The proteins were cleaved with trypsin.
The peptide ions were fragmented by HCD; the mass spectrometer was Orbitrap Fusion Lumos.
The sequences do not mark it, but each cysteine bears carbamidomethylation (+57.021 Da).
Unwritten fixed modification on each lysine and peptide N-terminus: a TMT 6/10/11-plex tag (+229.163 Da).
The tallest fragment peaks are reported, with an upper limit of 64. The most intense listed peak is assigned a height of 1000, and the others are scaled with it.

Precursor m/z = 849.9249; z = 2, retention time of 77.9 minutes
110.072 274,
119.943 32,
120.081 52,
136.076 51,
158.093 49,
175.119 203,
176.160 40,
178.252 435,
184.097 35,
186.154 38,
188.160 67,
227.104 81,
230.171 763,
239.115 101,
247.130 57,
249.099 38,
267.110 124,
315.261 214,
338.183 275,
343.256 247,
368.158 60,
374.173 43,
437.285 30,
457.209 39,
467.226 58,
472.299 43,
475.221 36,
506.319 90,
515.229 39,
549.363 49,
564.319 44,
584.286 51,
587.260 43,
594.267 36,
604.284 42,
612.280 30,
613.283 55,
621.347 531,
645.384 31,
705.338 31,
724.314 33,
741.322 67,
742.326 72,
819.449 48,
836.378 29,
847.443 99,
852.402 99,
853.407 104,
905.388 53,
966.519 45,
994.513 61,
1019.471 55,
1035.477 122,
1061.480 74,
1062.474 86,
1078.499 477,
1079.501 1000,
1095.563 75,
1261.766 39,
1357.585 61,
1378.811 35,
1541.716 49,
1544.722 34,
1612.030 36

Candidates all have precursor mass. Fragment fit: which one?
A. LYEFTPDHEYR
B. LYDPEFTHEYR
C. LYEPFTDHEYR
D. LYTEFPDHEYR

Final answer: B, LYDPEFTHEYR. Matched b and y ions per candidate: 7 for A, 13 for B, 7 for C and 7 for D.

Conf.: very high, 99%
Fragment matches: 175.119: y1 | 338.183: y2 | 467.226: y3 | 604.284: y4 | 705.338: y5 | 852.402: y6 | 1078.499: y8 | 343.256: b1 | 506.319: b2 | 621.347: b3 | 847.443: b5 | 994.513: b6 | 1095.563: b7 | 158.093: y1-NH3 | 587.260: y4-NH3 | 1061.480: y8-NH3 | 315.261: a1 | 819.449: a5 | 966.519: a6 | 227.104: PE internal | 239.115: TH internal | 249.099: HE-H2O internal | 267.110: HE internal | 368.158: THE internal | 374.173: PEF internal | 475.221: PEFT internal | 515.229: EFTH internal | 612.280: PEFTH internal | 741.322: PEFTHE internal | 110.072: imm. H | 120.081: imm. F | 136.076: imm. Y | 230.171: tag ion | 853.407: y6 isotope